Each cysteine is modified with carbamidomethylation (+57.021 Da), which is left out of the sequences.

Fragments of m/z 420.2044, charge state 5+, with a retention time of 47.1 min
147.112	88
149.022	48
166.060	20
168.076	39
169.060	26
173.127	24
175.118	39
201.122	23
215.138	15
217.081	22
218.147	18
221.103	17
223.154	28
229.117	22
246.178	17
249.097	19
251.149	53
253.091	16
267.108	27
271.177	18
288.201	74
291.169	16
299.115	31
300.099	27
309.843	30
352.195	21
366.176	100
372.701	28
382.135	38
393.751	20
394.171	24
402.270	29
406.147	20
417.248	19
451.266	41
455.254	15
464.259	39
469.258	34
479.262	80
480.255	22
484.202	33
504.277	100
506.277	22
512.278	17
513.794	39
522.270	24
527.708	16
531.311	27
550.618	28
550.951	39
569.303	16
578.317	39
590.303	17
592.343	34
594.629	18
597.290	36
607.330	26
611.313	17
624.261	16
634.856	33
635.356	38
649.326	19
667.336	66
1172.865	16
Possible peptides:
1. QGMMDEHIEVGHRFPSVK (confidence 0.99)
PTMs: none | Theoretical neutral mass: 2095.9932 Da | Precursor error: -3.6 ppm | Backbone bonds with an ion: 9 of 17 | From protein: Chlorite dismutase (cld2, A0A0K2GDB5) | Location: 158-175 | Organism: Nitrospira moscoviensis
Identified fragments:
y1+ 147.112
b2-H2O+ 168.076
b2-NH3+ 169.060
y2+ 246.178
b3-H2O+ 299.115
b3-NH3+ 300.099
y8+++ 309.843
int. DEH 382.135
b7-H2O++ 406.147
y8-H2O++ 455.254
y8++ 464.259
y12+++ 469.258
int. HIEV 479.262
y13+++ 512.278
y9++ 513.794
b9-NH3++ 527.708
y14+++ 550.618
y14+++ isotope 550.951
y10-H2O++ 569.303
y10++ 578.317
y11++ 634.856
y11++ isotope 635.356

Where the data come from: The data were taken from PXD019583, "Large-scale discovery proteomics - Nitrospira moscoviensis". Origin (species): Nitrospira moscoviensis. Protease used: trypsin. MS/MS acquired on Q Exactive.